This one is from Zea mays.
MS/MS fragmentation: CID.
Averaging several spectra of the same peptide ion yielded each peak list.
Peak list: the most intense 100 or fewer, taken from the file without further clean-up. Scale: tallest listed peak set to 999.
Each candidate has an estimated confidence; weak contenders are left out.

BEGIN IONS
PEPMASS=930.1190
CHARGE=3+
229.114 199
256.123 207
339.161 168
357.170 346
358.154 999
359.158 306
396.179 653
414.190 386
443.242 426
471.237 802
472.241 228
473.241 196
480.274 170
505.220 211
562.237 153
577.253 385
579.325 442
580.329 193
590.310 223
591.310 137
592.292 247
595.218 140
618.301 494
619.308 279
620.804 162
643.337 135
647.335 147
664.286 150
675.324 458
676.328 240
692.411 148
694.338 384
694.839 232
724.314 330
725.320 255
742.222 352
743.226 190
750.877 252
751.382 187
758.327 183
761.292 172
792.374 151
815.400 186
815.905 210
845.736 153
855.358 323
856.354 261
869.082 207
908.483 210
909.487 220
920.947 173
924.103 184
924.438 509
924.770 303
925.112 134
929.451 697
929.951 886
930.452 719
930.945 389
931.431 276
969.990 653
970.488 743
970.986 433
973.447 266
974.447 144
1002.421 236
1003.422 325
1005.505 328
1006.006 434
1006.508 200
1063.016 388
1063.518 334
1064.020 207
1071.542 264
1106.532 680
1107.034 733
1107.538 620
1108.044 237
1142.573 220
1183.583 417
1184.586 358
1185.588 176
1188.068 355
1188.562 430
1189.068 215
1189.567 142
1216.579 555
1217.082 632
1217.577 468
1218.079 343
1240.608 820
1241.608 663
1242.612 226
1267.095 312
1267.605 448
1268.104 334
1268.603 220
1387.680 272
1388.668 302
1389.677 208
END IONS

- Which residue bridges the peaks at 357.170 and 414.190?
  The residue mass of glycine (G) is 57.021, which matches the gap of 57.020.

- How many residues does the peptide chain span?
  Length: 26 residues.

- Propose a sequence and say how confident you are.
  {"[Acetyl]-AAATGYSDAPTDEQLLAYSELPIHGR": 0.99}

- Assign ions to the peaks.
  b3 256.123 | b4-H2O 339.161 | b4 357.170 | b5-H2O 396.179 | b5 414.190 | b6 577.253 | y5 579.325 | y5 iso1 580.329 | b7 664.286 | y6 692.411 | b8-H2O 761.292 | y8 908.483 | y8 iso1 909.487 | precursor-H2O³⁺ 924.103 | precursor-NH3³⁺ 924.438 | precursor-NH3³⁺ iso1 924.770 | precursor-NH3³⁺ iso2 925.112 | y17²⁺ 969.990 | y17²⁺ iso1 970.488 | y17²⁺ iso2 970.986 | y18²⁺ 1005.505 | y18²⁺ iso1 1006.006 | y18²⁺ iso2 1006.508 | y19²⁺ 1063.016 | y19²⁺ iso1 1063.518 | y19²⁺ iso2 1064.020 | y9 1071.542 | y20²⁺ 1106.532 | y20²⁺ iso1 1107.034 | y20²⁺ iso2 1107.538 | y20²⁺ iso3 1108.044 | y10 1142.573 | y21²⁺ 1188.068 | y21²⁺ iso1 1188.562 | y21²⁺ iso2 1189.068 | y21²⁺ iso3 1189.567 | y22²⁺ 1216.579 | y22²⁺ iso1 1217.082 | y22²⁺ iso2 1217.577 | y22²⁺ iso3 1218.079 | y23²⁺ 1267.095 | y23²⁺ iso1 1267.605 | y23²⁺ iso2 1268.104 | y23²⁺ iso3 1268.603

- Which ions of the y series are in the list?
  y5, y6, y8, y9, y10, y17, y18, y19, y20, y21, y22 and y23.

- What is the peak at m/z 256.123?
  m/z: 256.123 | Ion: b3 | Description: the first 3 residues (AAA), charge 1+

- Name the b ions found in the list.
  b3, b4, b5, b6 and b7.